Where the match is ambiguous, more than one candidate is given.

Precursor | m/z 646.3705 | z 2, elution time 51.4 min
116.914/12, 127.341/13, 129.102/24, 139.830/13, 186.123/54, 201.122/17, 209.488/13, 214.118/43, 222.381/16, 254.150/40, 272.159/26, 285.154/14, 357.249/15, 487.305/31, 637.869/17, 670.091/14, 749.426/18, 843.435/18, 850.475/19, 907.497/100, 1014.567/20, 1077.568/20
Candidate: ISAIGTYVPSKR [high, 99%]
Explained intensity: 39% | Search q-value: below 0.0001 | Organism: Bacillus atrophaeus
Labelled peaks: 749.426 y6; 850.475 y7; 907.497 y8; 201.122 b2; 272.159 b3; 254.150 b3-H2O

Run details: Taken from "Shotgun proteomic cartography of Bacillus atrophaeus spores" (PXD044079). The sample was taken from Bacillus atrophaeus ATCC 9372. Sample details: strain: ATCC 9372; material: spores; extract: SDS-PAGE single band, trypsin digest. The digestion used trypsin. Tandem mass spectra were obtained on Q Exactive HF.